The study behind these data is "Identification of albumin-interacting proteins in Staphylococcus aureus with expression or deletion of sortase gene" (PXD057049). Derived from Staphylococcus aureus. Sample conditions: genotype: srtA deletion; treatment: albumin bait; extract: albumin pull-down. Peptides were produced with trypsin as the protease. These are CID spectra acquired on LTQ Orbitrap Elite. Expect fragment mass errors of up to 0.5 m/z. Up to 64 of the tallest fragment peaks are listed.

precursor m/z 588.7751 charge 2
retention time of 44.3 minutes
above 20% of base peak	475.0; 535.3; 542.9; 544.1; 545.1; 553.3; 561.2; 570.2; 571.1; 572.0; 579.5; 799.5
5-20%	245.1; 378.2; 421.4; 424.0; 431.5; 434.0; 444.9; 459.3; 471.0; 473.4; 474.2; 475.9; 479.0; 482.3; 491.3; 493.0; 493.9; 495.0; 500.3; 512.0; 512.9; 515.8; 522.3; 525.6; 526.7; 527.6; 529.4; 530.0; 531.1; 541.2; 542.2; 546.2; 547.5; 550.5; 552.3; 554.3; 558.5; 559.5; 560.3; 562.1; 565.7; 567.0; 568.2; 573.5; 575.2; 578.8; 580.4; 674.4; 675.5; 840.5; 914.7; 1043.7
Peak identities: 245.1 = y2-H2O | 378.2 = y3 | 491.3 = y4 | 799.5 = b7 | 914.7 = b8 | 1043.7 = b9
Peptide call: (-17.03)-QAIKDFLDED
ID confidence: 85%
Calculated mass: 1175.5346 Da
Mass error: +0.9 ppm
Share of listed intensity explained: 10%
Cleavages seen: 4 of 9
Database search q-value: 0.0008
Protein match: Regulatory protein MsrR (msrR, Q931S1)
Protein's organism: Staphylococcus aureus
Neutral mass: 1175.536 Da